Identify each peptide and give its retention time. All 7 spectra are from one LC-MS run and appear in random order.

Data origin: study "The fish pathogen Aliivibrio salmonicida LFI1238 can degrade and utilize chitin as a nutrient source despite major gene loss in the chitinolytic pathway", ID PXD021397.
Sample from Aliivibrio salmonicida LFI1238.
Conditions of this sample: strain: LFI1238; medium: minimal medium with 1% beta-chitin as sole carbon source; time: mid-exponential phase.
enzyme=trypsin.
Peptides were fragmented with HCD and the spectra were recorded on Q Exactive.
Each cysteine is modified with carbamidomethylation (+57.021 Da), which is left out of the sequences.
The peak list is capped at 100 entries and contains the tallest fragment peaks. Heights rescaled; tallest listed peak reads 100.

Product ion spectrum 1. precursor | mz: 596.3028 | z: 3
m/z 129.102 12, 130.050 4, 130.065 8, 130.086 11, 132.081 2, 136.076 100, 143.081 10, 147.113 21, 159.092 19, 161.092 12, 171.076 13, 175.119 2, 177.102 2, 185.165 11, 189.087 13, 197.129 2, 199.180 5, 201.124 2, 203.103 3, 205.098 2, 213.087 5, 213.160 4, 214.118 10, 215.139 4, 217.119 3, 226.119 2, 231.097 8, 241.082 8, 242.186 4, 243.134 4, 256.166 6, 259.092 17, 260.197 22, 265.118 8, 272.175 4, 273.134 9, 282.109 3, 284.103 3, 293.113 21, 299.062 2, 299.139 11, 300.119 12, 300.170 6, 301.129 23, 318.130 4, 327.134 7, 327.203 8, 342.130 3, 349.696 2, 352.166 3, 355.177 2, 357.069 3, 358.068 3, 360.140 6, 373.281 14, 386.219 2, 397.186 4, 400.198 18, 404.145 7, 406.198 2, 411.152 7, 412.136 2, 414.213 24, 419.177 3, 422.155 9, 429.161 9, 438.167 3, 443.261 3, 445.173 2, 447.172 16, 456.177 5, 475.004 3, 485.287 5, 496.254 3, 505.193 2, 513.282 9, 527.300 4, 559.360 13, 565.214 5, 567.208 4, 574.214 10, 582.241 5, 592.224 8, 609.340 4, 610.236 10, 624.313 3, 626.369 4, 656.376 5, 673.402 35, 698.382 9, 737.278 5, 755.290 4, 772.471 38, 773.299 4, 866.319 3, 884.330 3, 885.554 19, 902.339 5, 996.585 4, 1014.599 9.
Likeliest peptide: STEEYYELVNWLLK [99%]
Assigned peaks: y1 = 147.113 | y2 = 260.197 | y3 = 373.281 | y4 = 559.360 | y5 = 673.402 | y6 = 772.471 | y7 = 885.554 | y8 = 1014.599 | b2 = 189.087 | b3 = 318.130 | b4 = 447.172 | b5 = 610.236 | b6 = 773.299 | b7 = 902.339 | y1-H2O = 129.102 | y1-NH3 = 130.086 | y2-H2O = 242.186 | y5-NH3 = 656.376 | y8-H2O = 996.585 | b2-H2O = 171.076 | b3-H2O = 300.119 | b4-H2O = 429.161 | b5-H2O = 592.224 | b6-H2O = 755.290 | b7-H2O = 884.330 | a2 = 161.092 | a4 = 419.177 | a5 = 582.241 | internal LV-CO = 185.165 | internal TE-CO = 203.103 | internal TE-H2O = 213.087 | internal LV = 213.160 | internal VN = 214.118 | internal EL-CO = 215.139 | internal TE = 231.097 | internal EE-H2O = 241.082 | internal EL = 243.134 | internal EE = 259.092 | internal EY-CO = 265.118 | internal WL-CO = 272.175 | internal NW-CO = 273.134 | internal EY = 293.113 | internal YY-CO = 299.139 | internal WL = 300.170 | internal NW = 301.129 | internal YY = 327.134 | internal LVN = 327.203 | internal TEE-H2O = 342.130 | internal TEE = 360.140 | internal VNW = 400.198 | internal EEY-H2O = 404.145 | internal YEL = 406.198 | internal NWL = 414.213 | internal EEY = 422.155 | internal EYY-H2O = 438.167 | internal EYY = 456.177 | internal LVNW = 513.282 | internal NWLL = 527.300 | imm(Y) = 136.076 | imm(W) = 159.092
tR = 66.2 min

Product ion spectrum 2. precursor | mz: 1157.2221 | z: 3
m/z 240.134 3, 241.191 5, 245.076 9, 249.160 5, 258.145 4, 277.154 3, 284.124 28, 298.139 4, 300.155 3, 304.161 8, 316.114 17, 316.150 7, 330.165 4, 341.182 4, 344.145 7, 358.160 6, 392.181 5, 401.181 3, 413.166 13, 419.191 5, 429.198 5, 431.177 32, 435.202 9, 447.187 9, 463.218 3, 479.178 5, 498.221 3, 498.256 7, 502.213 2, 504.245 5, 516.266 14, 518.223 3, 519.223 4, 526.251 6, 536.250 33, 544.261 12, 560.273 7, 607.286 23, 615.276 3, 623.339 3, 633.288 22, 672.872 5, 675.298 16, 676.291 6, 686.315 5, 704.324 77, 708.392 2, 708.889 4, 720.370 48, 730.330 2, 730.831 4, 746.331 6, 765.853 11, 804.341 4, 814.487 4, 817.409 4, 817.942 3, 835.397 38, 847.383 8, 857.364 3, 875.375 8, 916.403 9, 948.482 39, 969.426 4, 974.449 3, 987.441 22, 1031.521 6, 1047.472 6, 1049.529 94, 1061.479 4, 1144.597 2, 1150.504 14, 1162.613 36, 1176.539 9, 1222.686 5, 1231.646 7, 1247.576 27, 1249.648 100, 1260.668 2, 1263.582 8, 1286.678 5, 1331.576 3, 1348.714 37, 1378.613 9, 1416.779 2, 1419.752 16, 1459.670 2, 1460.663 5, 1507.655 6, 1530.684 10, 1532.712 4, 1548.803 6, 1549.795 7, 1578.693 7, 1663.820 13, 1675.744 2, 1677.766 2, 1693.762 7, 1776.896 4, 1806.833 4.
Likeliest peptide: SIDDIPKDYEAPDAYLDEAVSITIDLATMER [99%]
Assigned peaks: y2 = 304.161 | y3 = 435.202 | y4 = 536.250 | y5 = 607.286 | y6 = 720.370 | y7 = 835.397 | y8 = 948.482 | y9 = 1049.529 | y10 = 1162.613 | y11 = 1249.648 | y12 = 1348.714 | y13 = 1419.752 | y14 = 1548.803 | y15 = 1663.820 | y16 = 1776.896 | b3 = 316.150 | b4 = 431.177 | b5 = 544.261 | b10 = 1176.539 | b11 = 1247.576 | b13 = 1459.670 | b13++ = 730.330 | b14 = 1530.684 | b14++ = 765.853 | b15 = 1693.762 | b15++ = 847.383 | b16 = 1806.833 | b19++ = 1061.479 | y4-NH3 = 519.223 | y9-H2O = 1031.521 | y9-H2O++ = 516.266 | y10-H2O = 1144.597 | y11-H2O = 1231.646 | b3-H2O = 298.139 | b4-H2O = 413.166 | b5-H2O = 526.251 | b15-H2O = 1675.744 | internal AVS-H2O = 240.134 | internal DE = 245.076 | internal YL-CO = 249.160 | internal AVS = 258.145 | internal YL = 277.154 | internal APD = 284.124 | internal EAV = 300.155 | internal DEA = 316.114 | internal TID = 330.165 | internal PKD = 341.182 | internal IDD = 344.145 | internal LDE = 358.160 | internal YLD = 392.181 | internal LDEA = 429.198 | internal PDAY = 447.187 | internal DAYL = 463.218 | internal DYEA = 479.178 | internal PKDY = 504.245 | internal PDAYL = 560.273 | internal PKDYE = 633.288 | internal PDAYLD = 675.298 | internal PKDYEA = 704.324 | y14 isotope = 1549.795
tR = 76.9 min

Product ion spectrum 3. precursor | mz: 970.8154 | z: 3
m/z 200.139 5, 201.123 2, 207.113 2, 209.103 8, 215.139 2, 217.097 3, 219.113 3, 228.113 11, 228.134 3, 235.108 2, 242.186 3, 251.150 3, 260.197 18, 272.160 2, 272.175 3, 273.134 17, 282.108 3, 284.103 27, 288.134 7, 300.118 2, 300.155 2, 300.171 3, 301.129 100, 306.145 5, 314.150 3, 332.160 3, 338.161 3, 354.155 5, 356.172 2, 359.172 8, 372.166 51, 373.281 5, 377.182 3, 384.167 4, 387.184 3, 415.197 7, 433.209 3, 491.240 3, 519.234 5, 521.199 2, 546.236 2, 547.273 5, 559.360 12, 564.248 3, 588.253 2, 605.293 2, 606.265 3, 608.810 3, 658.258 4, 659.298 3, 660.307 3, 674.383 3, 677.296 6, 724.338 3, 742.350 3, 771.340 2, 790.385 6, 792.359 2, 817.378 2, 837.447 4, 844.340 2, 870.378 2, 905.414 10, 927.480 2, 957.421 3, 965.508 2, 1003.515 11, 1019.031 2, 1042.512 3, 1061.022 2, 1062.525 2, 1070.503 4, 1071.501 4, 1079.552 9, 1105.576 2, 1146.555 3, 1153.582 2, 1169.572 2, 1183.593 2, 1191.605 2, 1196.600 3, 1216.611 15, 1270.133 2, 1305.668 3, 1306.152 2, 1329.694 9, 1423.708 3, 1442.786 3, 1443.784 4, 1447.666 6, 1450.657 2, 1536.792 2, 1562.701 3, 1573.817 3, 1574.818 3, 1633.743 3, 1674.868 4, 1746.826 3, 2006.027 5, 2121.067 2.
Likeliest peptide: YHAFSAIDPSFTMILHNQYDWIIK [99%]
Assigned peaks: y2 = 260.197 | y3 = 373.281 | y4 = 559.360 | y5 = 674.383 | y6 = 837.447 | y7 = 965.508 | y8 = 1079.552 | y9 = 1216.611 | y9++ = 608.810 | y10 = 1329.694 | y11 = 1442.786 | y12 = 1573.817 | y13 = 1674.868 | y16 = 2006.027 | y16++ = 1003.515 | y17 = 2121.067 | y17++ = 1061.022 | y20++ = 1196.600 | y21++ = 1270.133 | y22++ = 1305.668 | b2 = 301.129 | b3 = 372.166 | b4 = 519.234 | b5 = 606.265 | b6 = 677.296 | b7 = 790.385 | b8 = 905.414 | y2-H2O = 242.186 | y8-NH3 = 1062.525 | b3-H2O = 354.155 | b5-H2O = 588.253 | b6-H2O = 659.298 | b12-H2O++ = 660.307 | b13-H2O = 1450.657 | a2 = 273.134 | a4 = 491.240 | internal FS-CO = 207.113 | internal HA = 209.103 | internal FS-H2O = 217.097 | internal AF = 219.113 | internal FS = 235.108 | internal LH = 251.150 | internal SAI = 272.160 | internal WI-CO = 272.175 | internal DPS-H2O = 282.108 | internal AFS-H2O = 288.134 | internal DPS = 300.118 | internal AID = 300.155 | internal WI = 300.171 | internal AFS = 306.145 | internal PSF-H2O = 314.150 | internal PSF = 332.160 | internal HAF = 356.172 | internal AFSA = 377.182 | internal SAID = 387.184 | internal DWI = 415.197 | internal PSFT = 433.209 | internal NQYD = 521.199 | internal PSFTM = 564.248 | y11 isotope = 1443.784 | y12 isotope = 1574.818
tR = 55.5 min

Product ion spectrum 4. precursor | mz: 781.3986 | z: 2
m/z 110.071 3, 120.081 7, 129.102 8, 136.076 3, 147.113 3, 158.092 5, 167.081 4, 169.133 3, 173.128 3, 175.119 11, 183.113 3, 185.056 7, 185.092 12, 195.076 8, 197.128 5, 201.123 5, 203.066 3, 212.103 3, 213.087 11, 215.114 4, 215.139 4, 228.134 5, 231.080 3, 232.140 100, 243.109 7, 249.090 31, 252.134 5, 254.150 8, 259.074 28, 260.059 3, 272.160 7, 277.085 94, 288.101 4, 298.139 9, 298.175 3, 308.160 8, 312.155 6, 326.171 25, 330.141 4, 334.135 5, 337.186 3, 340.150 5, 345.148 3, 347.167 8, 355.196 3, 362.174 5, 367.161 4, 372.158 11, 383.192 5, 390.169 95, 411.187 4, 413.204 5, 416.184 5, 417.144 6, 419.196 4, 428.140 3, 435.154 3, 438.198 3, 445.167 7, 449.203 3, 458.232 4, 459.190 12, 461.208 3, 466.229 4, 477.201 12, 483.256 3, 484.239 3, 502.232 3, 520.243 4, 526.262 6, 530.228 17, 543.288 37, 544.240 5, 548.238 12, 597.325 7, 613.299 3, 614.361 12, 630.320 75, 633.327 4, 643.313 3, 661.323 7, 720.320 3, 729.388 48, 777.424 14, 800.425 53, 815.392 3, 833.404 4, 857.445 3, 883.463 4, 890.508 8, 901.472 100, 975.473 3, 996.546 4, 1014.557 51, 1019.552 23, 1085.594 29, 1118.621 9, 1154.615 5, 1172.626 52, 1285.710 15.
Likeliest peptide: M[Oxidation]ELSALTAVSPVDGR [99%]
Assigned peaks: y1 = 175.119 | y2 = 232.140 | y3 = 347.167 | y5 = 543.288 | y6 = 630.320 | y7 = 729.388 | y8 = 800.425 | y9 = 901.472 | y10 = 1014.557 | y11 = 1085.594 | y12 = 1172.626 | y13 = 1285.710 | b2 = 277.085 | b3 = 390.169 | b4 = 477.201 | b5 = 548.238 | b6 = 661.323 | b8 = 833.404 | y1-NH3 = 158.092 | y2-NH3 = 215.114 | y3-NH3 = 330.141 | y5-NH3 = 526.262 | y6-NH3 = 613.299 | y9-H2O = 883.463 | y10-H2O = 996.546 | y12-H2O = 1154.615 | b2-CH4SO = 213.087 | b2-H2O = 259.074 | b3-CH4SO = 326.171 | b3-H2O = 372.158 | b4-CH4SO = 413.204 | b4-H2O = 459.190 | b5-CH4SO = 484.239 | b5-H2O = 530.228 | b6-CH4SO = 597.325 | b6-H2O = 643.313 | b8-H2O = 815.392 | a2 = 249.090 | a3 = 362.174 | a4 = 449.203 | a5 = 520.243 | a6 = 633.327 | internal SP-H2O = 167.081 | internal PV-CO = 169.133 | internal LS-CO = 173.128 | internal LS-H2O = 183.113 | internal SP = 185.092 | internal PV = 197.128 | internal LS = 201.123 | internal LT = 215.139 | internal LSA-H2O = 254.150 | internal LSA = 272.160 | internal PVD = 312.155 | internal AVSP = 355.196
Apparently also in the isolation window: DSNQVEIYPIAGTR/2 at m/z 781.89, with b2 = 203.066 | b4 = 445.167 | b5 = 544.240 | y6 = 614.361 | y7 = 777.424 | y8 = 890.508 | y9 = 1019.552 | y10 = 1118.621
tR = 35.6 min

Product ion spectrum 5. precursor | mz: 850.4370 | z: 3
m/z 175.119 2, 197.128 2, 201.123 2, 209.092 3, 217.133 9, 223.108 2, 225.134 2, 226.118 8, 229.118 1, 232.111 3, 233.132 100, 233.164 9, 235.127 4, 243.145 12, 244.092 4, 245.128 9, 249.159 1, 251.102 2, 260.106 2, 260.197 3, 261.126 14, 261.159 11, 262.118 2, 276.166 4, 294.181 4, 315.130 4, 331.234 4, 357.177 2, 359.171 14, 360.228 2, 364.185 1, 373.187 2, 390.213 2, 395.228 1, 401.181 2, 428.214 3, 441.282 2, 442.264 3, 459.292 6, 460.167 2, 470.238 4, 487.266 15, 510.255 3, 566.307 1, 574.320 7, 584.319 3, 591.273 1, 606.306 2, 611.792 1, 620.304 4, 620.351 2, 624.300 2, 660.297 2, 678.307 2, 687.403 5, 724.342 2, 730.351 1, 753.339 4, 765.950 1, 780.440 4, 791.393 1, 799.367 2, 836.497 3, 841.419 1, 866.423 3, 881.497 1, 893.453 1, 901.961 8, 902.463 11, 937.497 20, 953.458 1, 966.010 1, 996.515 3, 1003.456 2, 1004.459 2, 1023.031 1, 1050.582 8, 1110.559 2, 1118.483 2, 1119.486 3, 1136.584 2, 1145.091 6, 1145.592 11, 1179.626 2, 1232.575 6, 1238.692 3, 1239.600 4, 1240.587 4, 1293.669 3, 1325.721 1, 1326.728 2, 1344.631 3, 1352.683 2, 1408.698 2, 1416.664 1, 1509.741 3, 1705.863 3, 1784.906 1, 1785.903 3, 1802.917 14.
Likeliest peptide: M[Oxidation]IPFNKPPVTDNEISYIDQAIK [99%]
Assigned peaks: y2 = 260.197 | y3 = 331.234 | y4 = 459.292 | y5 = 574.320 | y6 = 687.403 | y8 = 937.497 | y9 = 1050.582 | y10 = 1179.626 | y11 = 1293.669 | y12 = 1408.698 | y13 = 1509.741 | y15 = 1705.863 | y16 = 1802.917 | y16++ = 901.961 | y17++ = 966.010 | y18++ = 1023.031 | y20++ = 1145.091 | b2 = 261.126 | y4-H2O = 441.282 | y4-NH3 = 442.264 | y16-H2O = 1784.906 | y16-NH3 = 1785.903 | y16-NH3++ = 893.453 | y20-NH3++ = 1136.584 | b2-CH4SO = 197.128 | b3-CH4SO = 294.181 | b7-CH4SO = 780.440 | b11-NH3 = 1239.600 | b11-NH3++ = 620.304 | b15-H2O++ = 841.419 | a2 = 233.132 | internal VT = 201.123 | internal PF-CO = 217.133 | internal SY-CO = 223.108 | internal ID = 229.118 | internal NK = 243.145 | internal NE = 244.092 | internal PF = 245.128 | internal SY = 251.102 | internal FN = 262.118 | internal DQA = 315.130 | internal NEI = 357.177 | internal PFN = 359.171 | internal ISY = 364.185 | internal FNK = 390.213 | internal PPVT = 395.228 | internal IDQA = 428.214 | internal TDNE = 460.167 | internal PFNK = 487.266 | internal PPVTD = 510.255 | internal PFNKP = 584.319 | internal PPVTDN = 624.300 | y16++ isotope = 902.463 | y20++ isotope = 1145.592
tR = 43.7 min

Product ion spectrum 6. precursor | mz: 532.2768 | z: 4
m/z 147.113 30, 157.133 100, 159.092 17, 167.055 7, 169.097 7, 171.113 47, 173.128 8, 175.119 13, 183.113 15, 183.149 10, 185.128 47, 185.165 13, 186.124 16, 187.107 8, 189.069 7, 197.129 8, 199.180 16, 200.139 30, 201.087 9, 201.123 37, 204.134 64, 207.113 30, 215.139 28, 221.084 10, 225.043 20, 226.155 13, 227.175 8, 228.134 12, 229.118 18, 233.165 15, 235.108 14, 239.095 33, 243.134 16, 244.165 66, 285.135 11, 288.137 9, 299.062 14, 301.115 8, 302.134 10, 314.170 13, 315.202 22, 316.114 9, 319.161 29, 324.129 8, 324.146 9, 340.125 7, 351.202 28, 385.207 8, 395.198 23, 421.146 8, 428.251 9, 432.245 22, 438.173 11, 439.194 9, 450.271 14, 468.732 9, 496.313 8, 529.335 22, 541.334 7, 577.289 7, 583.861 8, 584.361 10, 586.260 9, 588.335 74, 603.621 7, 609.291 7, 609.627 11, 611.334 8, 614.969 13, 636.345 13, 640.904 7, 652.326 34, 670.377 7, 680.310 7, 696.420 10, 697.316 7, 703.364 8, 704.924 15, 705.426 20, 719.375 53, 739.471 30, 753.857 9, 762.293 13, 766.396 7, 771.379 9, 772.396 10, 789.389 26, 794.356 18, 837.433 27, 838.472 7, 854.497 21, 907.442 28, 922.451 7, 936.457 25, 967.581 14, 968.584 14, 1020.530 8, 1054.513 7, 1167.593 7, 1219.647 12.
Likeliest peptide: AVINGEHWGLIFHSDVFGK [99%]
Assigned peaks: y1 = 147.113 | y2 = 204.134 | y3 = 351.202 | y4 = 450.271 | y6 = 652.326 | y7 = 789.389 | y7++ = 395.198 | y8 = 936.457 | y8++ = 468.732 | y11 = 1219.647 | y12++ = 703.364 | y16+++ = 614.969 | b2 = 171.113 | b8 = 907.442 | y2-H2O = 186.124 | y2-NH3 = 187.107 | y7-H2O = 771.379 | b14-H2O++ = 772.396 | internal NGE = 301.115 | internal SDV = 302.134 | internal GEH = 324.129 | internal HSD = 340.125 | internal NGEH = 438.173 | internal HSDV = 439.194 | imm(W) = 159.092
Apparently also in the isolation window: ALEIAKLDPITLAPK/3 at m/z 531.66, with b2 = 185.128 | y2 = 244.165 | b3 = 314.170 | y3 = 315.202 | y5 = 529.335 | b7 = 739.471 | b8 = 854.497 | y9 = 967.581
tR = 41.9 min

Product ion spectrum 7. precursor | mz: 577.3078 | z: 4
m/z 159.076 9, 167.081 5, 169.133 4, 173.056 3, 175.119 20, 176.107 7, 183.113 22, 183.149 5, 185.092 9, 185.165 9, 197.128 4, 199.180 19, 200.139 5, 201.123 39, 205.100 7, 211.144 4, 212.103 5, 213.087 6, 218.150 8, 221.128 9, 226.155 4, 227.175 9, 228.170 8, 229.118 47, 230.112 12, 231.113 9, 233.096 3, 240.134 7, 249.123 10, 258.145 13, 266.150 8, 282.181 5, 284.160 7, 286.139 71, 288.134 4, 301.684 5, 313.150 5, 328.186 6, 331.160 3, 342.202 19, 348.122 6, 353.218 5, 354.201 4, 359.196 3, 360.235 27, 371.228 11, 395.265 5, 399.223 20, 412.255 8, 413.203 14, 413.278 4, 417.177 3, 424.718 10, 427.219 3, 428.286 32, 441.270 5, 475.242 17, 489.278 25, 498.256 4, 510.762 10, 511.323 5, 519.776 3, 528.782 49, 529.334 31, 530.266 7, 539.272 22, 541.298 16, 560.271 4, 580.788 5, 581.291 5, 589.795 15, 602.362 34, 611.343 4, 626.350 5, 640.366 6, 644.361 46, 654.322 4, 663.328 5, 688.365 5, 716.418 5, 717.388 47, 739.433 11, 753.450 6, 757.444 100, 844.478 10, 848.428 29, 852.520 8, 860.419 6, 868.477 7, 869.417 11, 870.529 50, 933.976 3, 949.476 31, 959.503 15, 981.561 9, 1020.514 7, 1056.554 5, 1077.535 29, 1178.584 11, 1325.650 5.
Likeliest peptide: LDLVKPSVEFTGATMDIEGKR [99%]
Assigned peaks: y1 = 175.119 | y3 = 360.235 | y4 = 489.278 | y5 = 602.362 | y5++ = 301.684 | y6 = 717.388 | y6++ = 359.196 | y7 = 848.428 | y7++ = 424.718 | y8 = 949.476 | y8++ = 475.242 | y9 = 1020.514 | y9++ = 510.762 | y10 = 1077.535 | y10++ = 539.272 | y11 = 1178.584 | y11++ = 589.795 | y12 = 1325.650 | y12++ = 663.328 | b2 = 229.118 | b3 = 342.202 | b4 = 441.270 | b7 = 753.450 | b8 = 852.520 | b9 = 981.561 | y10-H2O++ = 530.266 | y11-H2O++ = 580.788 | y12-H2O++ = 654.322 | y16-H2O++ = 860.419 | a2 = 201.123 | a4 = 413.278 | internal TGA-H2O = 212.103 | internal TGA = 230.112 | internal PSV-H2O = 266.150 | internal PSV = 284.160 | internal DLV = 328.186 | internal TGAT = 331.160 | internal TMD = 348.122 | internal VKPS = 412.255 | internal PSVE = 413.203 | internal PSVEF = 560.271 | y11-H2O++ isotope = 581.291
tR = 37.2 min